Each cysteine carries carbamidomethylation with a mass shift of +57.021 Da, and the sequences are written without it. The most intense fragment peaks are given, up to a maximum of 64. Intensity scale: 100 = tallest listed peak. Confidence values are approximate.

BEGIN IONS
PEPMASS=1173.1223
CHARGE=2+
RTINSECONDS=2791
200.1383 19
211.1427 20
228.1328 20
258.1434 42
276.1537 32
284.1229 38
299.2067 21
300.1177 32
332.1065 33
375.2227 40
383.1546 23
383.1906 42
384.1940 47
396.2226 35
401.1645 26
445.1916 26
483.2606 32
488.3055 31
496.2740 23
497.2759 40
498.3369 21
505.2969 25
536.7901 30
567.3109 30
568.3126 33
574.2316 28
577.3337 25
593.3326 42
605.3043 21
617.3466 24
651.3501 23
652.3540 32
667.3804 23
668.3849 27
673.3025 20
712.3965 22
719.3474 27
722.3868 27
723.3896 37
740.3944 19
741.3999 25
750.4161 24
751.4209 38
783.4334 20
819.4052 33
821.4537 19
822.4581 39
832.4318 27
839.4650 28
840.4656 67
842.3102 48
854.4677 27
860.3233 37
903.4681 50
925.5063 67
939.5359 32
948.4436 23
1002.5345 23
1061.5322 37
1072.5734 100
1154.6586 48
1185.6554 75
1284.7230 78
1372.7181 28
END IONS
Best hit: KGLNLGEAAAFLVLESDEIVEK (prob. 0.99)
Mods: none | Elemental formula: C105H173N25O35 | Monoisotopic mass: 2344.2526 Da | Share of listed intensity explained: 39% | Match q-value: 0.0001 | Source protein: Beta-ketoacyl synthase (Fjoh_1088, A5FKZ8) | Neutral mass: 2344.230 Da | Stretches of unproven order: K1-L3, N4-E7, S16-D17, E21-K22
Peaks accounted for: 258.1434 y2-H2O, 276.1537 y2, 299.2067 b3, 332.1065 int(ESD), 375.2227 y3, 396.2226 b4-NH3, 445.1916 int(LESD), 488.3055 y4, 536.7901 b11²⁺, 593.3326 b12²⁺, 617.3466 y5, 712.3965 b7, 783.4334 b8, 819.4052 y7, 854.4677 b9, 925.5063 b10, 948.4436 y8, 1061.5322 y9, 1072.5734 b11, 1185.6554 b12, 1284.7230 b13

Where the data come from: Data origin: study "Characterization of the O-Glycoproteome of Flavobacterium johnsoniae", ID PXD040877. The sample analysed here came from Flavobacterium johnsoniae UW101. Proteolytic enzyme: trypsin. MS instrument: Orbitrap Fusion Lumos.